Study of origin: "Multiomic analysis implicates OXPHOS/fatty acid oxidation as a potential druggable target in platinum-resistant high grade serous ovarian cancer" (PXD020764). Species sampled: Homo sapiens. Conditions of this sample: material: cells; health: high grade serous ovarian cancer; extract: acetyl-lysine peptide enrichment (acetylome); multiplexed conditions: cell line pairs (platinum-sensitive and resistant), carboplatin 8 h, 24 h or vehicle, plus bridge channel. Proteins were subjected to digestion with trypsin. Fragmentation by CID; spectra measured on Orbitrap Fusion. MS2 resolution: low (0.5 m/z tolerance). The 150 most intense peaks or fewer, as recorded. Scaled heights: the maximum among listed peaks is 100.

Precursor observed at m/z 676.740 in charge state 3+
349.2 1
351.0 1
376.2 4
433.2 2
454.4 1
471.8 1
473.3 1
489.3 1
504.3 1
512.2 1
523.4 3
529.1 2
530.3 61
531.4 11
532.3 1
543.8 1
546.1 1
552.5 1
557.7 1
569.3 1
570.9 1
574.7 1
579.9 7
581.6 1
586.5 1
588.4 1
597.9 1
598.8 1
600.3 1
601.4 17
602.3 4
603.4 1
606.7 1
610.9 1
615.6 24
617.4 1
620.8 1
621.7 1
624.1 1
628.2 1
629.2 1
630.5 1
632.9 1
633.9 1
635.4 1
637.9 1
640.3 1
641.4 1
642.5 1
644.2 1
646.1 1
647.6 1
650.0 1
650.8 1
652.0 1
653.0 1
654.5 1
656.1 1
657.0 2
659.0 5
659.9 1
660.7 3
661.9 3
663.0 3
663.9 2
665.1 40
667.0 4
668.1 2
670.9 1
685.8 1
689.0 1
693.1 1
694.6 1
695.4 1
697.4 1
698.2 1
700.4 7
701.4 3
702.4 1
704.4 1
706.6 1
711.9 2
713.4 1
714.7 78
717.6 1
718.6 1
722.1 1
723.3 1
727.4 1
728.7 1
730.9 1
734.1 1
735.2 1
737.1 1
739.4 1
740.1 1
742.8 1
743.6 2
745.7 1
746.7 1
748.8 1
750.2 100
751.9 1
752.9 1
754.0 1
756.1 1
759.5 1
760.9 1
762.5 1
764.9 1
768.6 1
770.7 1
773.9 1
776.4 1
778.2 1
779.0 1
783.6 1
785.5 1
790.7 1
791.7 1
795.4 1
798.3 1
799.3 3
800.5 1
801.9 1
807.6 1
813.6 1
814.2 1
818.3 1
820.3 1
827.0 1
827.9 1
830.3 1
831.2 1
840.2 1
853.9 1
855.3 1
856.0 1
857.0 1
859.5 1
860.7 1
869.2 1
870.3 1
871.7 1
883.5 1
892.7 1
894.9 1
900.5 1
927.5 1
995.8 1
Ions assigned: 750.2 [b12 2+] | 714.7 [b11 2+] | 530.3 [y3] | 665.1 [b10 2+] | 615.6 [b9 2+] | 601.4 [y4] | 531.4 [y3 isotope] | 579.9 [b8 2+] | 700.4 [y5] | 602.3 [y4 isotope] | 376.2 [y1] | 701.4 [y5 isotope] | 523.4 [b7 2+] | 711.9 [y12-H2O 2+]
Peptide candidates:
1. [TMT6plex]-TAWSALWLAVVAPGK[TMT6plex] (confident)
Elemental formula: C92[13C]8H156N20[15N]2O22
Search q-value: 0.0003
Measured neutral mass: 2027.198 Da
Order not fixed by the main ion series: T1-W7, P13-G14